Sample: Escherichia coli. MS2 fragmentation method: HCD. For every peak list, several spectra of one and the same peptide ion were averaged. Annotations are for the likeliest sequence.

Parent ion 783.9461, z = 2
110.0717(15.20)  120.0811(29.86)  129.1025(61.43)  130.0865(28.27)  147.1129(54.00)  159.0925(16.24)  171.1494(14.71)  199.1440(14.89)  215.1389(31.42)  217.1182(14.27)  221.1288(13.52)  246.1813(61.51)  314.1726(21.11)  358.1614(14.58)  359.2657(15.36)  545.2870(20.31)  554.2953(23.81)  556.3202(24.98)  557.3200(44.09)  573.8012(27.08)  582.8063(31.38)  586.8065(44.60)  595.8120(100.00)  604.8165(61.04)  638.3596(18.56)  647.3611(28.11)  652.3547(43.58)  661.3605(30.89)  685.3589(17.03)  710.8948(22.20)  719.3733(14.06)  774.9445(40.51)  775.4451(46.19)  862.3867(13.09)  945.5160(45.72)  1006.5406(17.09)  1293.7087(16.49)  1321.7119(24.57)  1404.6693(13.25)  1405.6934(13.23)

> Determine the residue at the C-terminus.
K = lysine.

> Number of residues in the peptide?
13 residues in total.

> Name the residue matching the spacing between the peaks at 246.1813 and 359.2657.
The separation is 113.0844, consistent with leucine or isoleucine (L/I) at residue mass 113.0841.

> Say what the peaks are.
110.0717 immonium H; 129.1025 y1-H2O; 130.0865 y1-NH3; 147.1129 y1; 215.1389 a2; 246.1813 y2; 358.1614 b3; 359.2657 y3; 545.2870 b9-H2O(2+); 554.2953 b9(2+); 595.8120 b10-H2O(2+); 604.8165 b10(2+); 652.3547 b11-H2O(2+); 661.3605 b11(2+); 710.8948 b12(2+); 774.9445 precursor-H2O(2+); 775.4451 precursor-H2O(2+) iso1; 1006.5406 b8; 1293.7087 a11; 1321.7119 b11

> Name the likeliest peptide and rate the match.
ELDLIREHTTIVK
Posterior probability: 99%